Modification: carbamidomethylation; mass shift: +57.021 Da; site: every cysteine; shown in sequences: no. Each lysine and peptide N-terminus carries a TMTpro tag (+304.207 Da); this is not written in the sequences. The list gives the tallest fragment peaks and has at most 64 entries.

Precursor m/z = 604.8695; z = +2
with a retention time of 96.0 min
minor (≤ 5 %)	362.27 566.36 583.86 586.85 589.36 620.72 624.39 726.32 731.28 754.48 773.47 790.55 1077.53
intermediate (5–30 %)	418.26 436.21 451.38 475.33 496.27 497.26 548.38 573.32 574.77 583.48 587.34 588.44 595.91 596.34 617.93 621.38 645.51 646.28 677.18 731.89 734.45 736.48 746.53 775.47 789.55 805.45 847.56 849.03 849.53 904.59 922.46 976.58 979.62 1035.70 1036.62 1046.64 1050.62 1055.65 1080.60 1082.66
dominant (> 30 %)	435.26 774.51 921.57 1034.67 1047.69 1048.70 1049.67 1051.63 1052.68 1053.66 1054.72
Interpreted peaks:
b1: 362.27
y3-NH3: 418.26
y3: 435.26
y3 isotope: 436.21
b2: 475.33
b3: 588.44
b3 isotope: 589.36
p-H2O^2+: 595.91
y5: 621.38
b4: 645.51
y6: 734.45
a5: 746.53
b5: 774.51
b5 isotope: 775.47
y7: 847.56
b6: 921.57
b6 isotope: 922.46
b7: 1034.67
b7 isotope: 1035.70
Peptide call: GLLGEFLR
Match confidence: almost certain
PTMs: only the fixed ones; Chemical formula: C50[13C]7H94N12[15N]2O14; Theoretical neutral mass: 1207.7249 Da; Precursor mass error: -0.4 ppm; Intensity explained: 36%; Cleavages seen: 7 of 7; Neutral mass: 1207.724 Da

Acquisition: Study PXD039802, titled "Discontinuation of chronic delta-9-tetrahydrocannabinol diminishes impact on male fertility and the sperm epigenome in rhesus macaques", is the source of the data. In terms of species, the sample is from Macaca mulatta. Sample conditions: run type: fraction series; material: seminal fluid; mixed conditions: pre-THC, moderate THC, heavy THC and post-discontinuation samples plus pooled reference. Enzyme used for proteolysis: trypsin. Recorded on Orbitrap Fusion. Low-resolution MS/MS; allow 0.5 m/z on fragment masses.